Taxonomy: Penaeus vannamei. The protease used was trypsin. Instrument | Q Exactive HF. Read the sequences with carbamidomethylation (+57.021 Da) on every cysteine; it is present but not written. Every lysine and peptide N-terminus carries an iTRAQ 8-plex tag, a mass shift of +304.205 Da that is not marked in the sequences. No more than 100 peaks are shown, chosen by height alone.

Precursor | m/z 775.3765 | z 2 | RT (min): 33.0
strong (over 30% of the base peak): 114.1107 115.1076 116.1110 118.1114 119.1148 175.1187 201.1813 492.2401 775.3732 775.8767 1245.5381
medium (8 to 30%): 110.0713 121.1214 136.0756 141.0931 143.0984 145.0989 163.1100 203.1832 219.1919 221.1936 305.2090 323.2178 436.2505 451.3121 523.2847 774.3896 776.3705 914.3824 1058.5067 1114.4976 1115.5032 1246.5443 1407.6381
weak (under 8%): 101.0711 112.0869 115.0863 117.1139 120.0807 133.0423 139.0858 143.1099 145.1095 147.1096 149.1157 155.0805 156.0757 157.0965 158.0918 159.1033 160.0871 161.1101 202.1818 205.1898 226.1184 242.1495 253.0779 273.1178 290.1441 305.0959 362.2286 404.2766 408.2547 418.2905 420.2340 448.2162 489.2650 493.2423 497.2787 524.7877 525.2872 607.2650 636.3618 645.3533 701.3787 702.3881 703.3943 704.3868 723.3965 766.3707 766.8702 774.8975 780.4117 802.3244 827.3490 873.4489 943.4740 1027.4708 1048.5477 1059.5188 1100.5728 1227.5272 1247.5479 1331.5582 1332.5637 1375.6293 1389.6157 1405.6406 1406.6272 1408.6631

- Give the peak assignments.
  y1 175.1187
y2 290.1441
y4 492.2401
y5 607.2650
y7 827.3490
y8 914.3824
y9 1027.4708
y10 1114.4976
b1 436.2505
b2 523.2847
b3 636.3618
b4 723.3965
b5 780.4117
b6 943.4740
b7 1058.5067
b10 1375.6293
y1-NH3 158.0918
y2-NH3 273.1178
a1 408.2547
parent-H2O++ 766.3707
parent++ 775.3732
imm. R-NH3 112.0869
imm. Y 136.0756
cleaved tag 305.2090
reporter ion 114.1107
reporter ion 115.1076
reporter ion 116.1110
reporter ion 117.1139
reporter ion 118.1114
reporter ion 119.1148
reporter ion 121.1214
y4 isotope 493.2423
parent-H2O++ isotope 766.8702
parent++ isotope 775.8767
b7 isotope 1059.5188
y10 isotope 1115.5032

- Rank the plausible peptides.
  MSLSGYDTTDR - near certain